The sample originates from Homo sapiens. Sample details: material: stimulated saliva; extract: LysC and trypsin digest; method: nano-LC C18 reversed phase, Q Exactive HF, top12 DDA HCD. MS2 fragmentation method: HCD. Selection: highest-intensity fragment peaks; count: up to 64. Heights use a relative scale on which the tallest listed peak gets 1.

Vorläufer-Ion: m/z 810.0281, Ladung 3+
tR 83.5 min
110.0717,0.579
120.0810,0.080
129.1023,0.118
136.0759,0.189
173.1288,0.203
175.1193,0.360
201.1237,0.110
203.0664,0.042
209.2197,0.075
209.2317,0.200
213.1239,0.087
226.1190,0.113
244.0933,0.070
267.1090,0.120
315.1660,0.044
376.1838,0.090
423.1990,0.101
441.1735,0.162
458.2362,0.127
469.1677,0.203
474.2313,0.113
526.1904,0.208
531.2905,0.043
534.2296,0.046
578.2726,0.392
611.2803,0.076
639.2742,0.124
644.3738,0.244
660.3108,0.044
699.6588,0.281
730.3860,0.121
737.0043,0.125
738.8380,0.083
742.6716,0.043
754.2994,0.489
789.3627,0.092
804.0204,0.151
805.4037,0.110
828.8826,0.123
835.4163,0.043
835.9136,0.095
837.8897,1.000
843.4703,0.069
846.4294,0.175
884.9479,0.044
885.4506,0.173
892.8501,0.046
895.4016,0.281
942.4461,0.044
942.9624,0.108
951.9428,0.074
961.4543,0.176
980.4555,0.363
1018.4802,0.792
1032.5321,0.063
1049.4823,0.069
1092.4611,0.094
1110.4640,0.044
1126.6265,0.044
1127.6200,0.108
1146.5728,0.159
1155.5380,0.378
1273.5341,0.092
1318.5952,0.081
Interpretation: SDEHGIDPTGTYHGDSDLQLDR
Certainty: 0.99
Formula: C100H150N30O41 | Calculated monoisotopic mass: 2427.0575 Da | Explained intensity: 73% | Bond coverage: 16 of 21 | Protein: Tubulin beta chain (TUBB, P07437) | Species: Homo sapiens
Marked peaks: y1 = 175.1193; y4 = 531.2905; y5 = 644.3738; y7 = 846.4294; y8 = 961.4543; y9 = 1018.4802; y10 = 1155.5380; y10(2+) = 578.2726; y11 = 1318.5952; y13(2+) = 738.8380; y14(2+) = 789.3627; y15(2+) = 837.8897; y16(2+) = 895.4016; y17(2+) = 951.9428; y18(2+) = 980.4555; y19(3+) = 699.6588; y20(3+) = 742.6716; b2 = 203.0664; b4 = 469.1677; b5 = 526.1904; b6 = 639.2742; b7 = 754.2994; b11 = 1110.4640; b12 = 1273.5341; b17(2+) = 892.8501; y15-H2O(2+) = 828.8826; b11-H2O = 1092.4611; a4 = 441.1735; a6 = 611.2803; precursor-H2O(3+) = 804.0204; int. EH = 267.1090; int. HGID = 423.1990; immonium H = 110.0717; immonium Y = 136.0759